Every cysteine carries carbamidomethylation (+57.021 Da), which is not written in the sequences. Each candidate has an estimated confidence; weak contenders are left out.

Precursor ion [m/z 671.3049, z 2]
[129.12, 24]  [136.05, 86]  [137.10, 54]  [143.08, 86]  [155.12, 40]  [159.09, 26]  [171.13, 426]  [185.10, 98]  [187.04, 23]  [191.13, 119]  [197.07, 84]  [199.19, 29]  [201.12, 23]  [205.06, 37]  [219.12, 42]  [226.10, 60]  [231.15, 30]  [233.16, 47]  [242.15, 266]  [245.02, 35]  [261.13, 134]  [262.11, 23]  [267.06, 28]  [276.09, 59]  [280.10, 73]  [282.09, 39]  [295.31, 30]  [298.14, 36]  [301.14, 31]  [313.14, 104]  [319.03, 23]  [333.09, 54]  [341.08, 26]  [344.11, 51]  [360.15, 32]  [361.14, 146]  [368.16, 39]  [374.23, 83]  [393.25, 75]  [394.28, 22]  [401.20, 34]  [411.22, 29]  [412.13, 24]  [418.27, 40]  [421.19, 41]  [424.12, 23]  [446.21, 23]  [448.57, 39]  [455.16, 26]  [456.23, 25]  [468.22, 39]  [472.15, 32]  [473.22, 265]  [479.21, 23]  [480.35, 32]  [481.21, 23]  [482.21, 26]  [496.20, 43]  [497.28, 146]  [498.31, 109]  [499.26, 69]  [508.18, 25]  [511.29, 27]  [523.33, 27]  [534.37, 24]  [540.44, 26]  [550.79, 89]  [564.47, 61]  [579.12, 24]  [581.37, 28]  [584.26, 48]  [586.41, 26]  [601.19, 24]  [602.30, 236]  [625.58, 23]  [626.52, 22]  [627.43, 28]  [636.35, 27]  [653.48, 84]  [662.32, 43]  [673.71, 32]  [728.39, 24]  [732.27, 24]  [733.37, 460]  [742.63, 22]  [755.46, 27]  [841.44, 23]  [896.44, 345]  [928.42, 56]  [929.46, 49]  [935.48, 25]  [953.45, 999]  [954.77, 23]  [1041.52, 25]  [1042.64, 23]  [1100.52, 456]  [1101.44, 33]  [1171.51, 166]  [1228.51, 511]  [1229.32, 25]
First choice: IGAFGYMECSAK(+8)
Posterior probability: 99%
Molecular formula: C52[13C]6H88N12[15N]2O18S2; Calculated mass: 1340.5984 Da; Precursor mass error: -2.4 ppm; Explained intensity: 61%; Bonds covered: 11 of 11; Source protein: Transforming protein RhoA (RHOA, P61586); Organism: Homo sapiens; Stretches of unproven order: none
Peak labels: 953.45 = y8; 1228.51 = y11; 733.37 = y6; 1100.52 = y9; 171.13 = b2; 896.44 = y7; 242.15 = b3; 473.22 = y4; 602.30 = y5; 1171.51 = y10; 361.14 = a4; 313.14 = y3; 550.79 = y9++; 136.05 = imm Y; 143.08 = a2; 226.10 = y2; 584.26 = y5-H2O; 155.12 = y1; 418.27 = a5; 1101.44 = y9 isotope; 935.48 = y8-H2O; 1229.32 = y11 isotope; 841.44 = a8; 446.21 = b5

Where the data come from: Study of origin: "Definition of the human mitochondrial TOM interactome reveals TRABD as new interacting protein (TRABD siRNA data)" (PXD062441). Derived from Homo sapiens. Conditions of this sample: strain: HEK293 Flp-In T-REx; material: whole cell lysate; medium: SILAC DMEM high glucose with 10% dialyzed FBS; time: 72 h after siRNA transfection; silac mix: TRABD siRNA versus non-targeting siRNA. For digestion, trypsin was used. The instrument in this experiment was Orbitrap Ascend; ions were fragmented by HCD. Fragments were measured at unit resolution, so match them within 0.5 m/z.